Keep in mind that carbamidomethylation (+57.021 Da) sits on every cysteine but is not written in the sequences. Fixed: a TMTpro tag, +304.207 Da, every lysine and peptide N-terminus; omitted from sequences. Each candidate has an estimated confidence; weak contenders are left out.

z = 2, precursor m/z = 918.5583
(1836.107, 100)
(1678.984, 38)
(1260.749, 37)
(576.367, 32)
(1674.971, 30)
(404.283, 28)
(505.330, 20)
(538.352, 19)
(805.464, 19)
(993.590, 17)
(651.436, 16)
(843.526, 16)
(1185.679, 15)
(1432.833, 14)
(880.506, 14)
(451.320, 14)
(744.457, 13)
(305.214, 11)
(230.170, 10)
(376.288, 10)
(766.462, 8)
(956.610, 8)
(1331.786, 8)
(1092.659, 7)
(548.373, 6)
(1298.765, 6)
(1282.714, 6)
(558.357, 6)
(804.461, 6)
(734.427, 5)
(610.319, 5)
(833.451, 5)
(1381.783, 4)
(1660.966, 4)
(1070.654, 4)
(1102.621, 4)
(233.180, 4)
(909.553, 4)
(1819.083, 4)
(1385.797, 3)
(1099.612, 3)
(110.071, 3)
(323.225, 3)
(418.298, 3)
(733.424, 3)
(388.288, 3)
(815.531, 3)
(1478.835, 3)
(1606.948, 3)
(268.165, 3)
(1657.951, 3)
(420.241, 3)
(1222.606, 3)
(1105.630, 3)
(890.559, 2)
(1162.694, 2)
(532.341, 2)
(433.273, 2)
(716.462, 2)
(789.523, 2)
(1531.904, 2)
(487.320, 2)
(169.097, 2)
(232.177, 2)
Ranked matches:
* VTAPAVLNDISK [0.99]
Modifications: only the fixed ones
Mass error: +0.4 ppm
Intensity explained: 71%
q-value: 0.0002
Species: Rattus norvegicus
Precursor neutral mass: 1835.102 Da
Stretches of unproven order: P4-A5
Peaks accounted for:
(1836.107, 100) (precursor)
(1678.984, 38) (unknown)
(1260.749, 37) (y9)
(576.367, 32) (b3)
(1674.971, 30) (unknown)
(404.283, 28) (b1)
(505.330, 20) (b2)
(538.352, 19) (y2)
(805.464, 19) (unknown)
(993.590, 17) (y6)
(651.436, 16) (y3)
(843.526, 16) (b6)
(1185.679, 15) (b9)
(1432.833, 14) (y11)
(880.506, 14) (y5)
(451.320, 14) (y1)
(744.457, 13) (b5)
(305.214, 11) (cleaved tag)
(230.170, 10) (unknown)
(376.288, 10) (a1)
(766.462, 8) (y4)
(956.610, 8) (b7)
(1331.786, 8) (y10)
(1092.659, 7) (y7)
(548.373, 6) (a3)
(1298.765, 6) (b10)
(1282.714, 6) (unknown)
(558.357, 6) (b3-H2O)
(804.461, 6) (unknown)
(734.427, 5) (unknown)
(610.319, 5) (int(PAVLND))
(833.451, 5) (unknown)
(1381.783, 4) (unknown)
(1660.966, 4) (unknown)
(1070.654, 4) (b8)
(1102.621, 4) (unknown)
(233.180, 4) (unknown)
(909.553, 4) (precursor-H2O²⁺)
(1819.083, 4) (unknown)
(1385.797, 3) (b11)
(1099.612, 3) (unknown)
(110.071, 3) (unknown)
(323.225, 3) (unknown)
(418.298, 3) (unknown)
(733.424, 3) (unknown)
(388.288, 3) (unknown)
(815.531, 3) (a6)
(1478.835, 3) (unknown)
(1606.948, 3) (unknown)
(268.165, 3) (int(PAV))
(1657.951, 3) (unknown)
(420.241, 3) (unknown)
(1222.606, 3) (unknown)
(1105.630, 3) (unknown)
(890.559, 2) (unknown)
(1162.694, 2) (unknown)
(532.341, 2) (unknown)
(433.273, 2) (unknown)
(716.462, 2) (a5)
(789.523, 2) (unknown)
(1531.904, 2) (unknown)
(487.320, 2) (b2-H2O)
(169.097, 2) (int(AP))
(232.177, 2) (unknown)

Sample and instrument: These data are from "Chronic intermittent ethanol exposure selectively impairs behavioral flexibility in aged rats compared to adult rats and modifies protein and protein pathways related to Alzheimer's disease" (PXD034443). The specimen is from Rattus norvegicus. The sample: material: hippocampus; time: young adult (8 weeks old at start); tmt mix: ethanol gavage and water gavage rats; fraction: 9. Digestion protease: trypsin. Mass spectrometer: Q Exactive HF.